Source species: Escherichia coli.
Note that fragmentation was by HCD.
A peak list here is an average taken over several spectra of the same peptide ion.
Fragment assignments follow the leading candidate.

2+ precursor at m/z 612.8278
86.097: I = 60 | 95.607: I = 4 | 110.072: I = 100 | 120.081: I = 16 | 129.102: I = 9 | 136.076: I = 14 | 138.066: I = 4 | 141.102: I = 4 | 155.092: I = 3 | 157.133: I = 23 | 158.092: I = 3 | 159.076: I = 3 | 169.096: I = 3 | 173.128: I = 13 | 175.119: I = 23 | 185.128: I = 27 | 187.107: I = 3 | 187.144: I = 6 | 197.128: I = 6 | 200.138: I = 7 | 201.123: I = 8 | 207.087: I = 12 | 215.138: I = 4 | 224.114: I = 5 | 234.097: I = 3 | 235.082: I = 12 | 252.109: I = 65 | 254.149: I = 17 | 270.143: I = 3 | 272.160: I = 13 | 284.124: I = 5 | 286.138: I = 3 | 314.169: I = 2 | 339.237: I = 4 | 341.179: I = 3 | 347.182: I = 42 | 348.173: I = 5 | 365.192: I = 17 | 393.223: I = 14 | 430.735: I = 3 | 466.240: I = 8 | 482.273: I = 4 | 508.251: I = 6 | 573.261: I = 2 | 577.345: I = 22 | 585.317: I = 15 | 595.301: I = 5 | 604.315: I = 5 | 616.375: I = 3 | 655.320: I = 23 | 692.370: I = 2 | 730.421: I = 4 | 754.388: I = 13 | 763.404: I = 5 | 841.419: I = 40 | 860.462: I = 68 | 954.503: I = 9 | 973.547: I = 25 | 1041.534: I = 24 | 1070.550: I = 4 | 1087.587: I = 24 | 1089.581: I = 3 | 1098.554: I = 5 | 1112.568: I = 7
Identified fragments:
m/z 110.072: H immonium
m/z 860.462: y8
m/z 252.109: b2
m/z 86.097: L/I immonium
m/z 347.182: b3-H2O
m/z 185.128: internal AL
m/z 973.547: y9
m/z 1087.587: y10
m/z 175.119: y1
m/z 157.133: internal AL-CO
m/z 577.345: y5
m/z 365.192: b3
m/z 120.081: F immonium
m/z 235.082: b2-NH3
m/z 604.315: p-NH3^2
m/z 284.124: internal PAD
m/z 763.404: y7
m/z 224.114: a2
m/z 141.102: internal PA-CO
m/z 234.097: b2-H2O
m/z 430.735: y8^2
m/z 169.096: internal PA
m/z 158.092: y1-NH3
m/z 692.370: y6
m/z 573.261: internal PADFAA
Leading candidate: HNLPADFAALR
Confidence: near certain, 99%
Modifications: none; Intensity explained: 63%; Bond coverage: 7 of 10; Protein match: Threonine synthase (thrC, P00934); Protein positions: 411-421; Species: Escherichia coli